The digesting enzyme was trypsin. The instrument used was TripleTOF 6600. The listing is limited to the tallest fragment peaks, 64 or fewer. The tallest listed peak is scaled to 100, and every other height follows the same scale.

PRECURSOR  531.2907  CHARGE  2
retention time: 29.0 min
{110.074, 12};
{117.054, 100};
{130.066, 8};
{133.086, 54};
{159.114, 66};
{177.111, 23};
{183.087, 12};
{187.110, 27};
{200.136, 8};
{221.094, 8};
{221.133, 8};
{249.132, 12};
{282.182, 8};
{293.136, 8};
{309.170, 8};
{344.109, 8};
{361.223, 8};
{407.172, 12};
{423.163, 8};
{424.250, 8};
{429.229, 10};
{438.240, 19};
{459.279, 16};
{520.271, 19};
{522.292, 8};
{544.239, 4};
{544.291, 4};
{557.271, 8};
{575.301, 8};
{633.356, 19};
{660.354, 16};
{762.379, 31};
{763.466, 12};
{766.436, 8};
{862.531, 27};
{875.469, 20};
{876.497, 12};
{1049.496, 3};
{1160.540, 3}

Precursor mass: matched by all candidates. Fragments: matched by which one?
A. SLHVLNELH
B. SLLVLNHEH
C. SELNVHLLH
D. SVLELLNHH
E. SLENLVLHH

D
Compare the matched b and y ions: 0 for A, 0 for B, 0 for C, 9 for D and 1 for E.

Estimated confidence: 99%
Ions assigned: imm H at 110.074, a2 at 159.114, b2 at 187.110, b3-H2O at 282.182, y2 at 293.136, y3 at 407.172, b4 at 429.229, y7++ at 438.240, y4 at 520.271, parent-H2O++ at 522.292, y5 at 633.356, y6 at 762.379, y7 at 875.469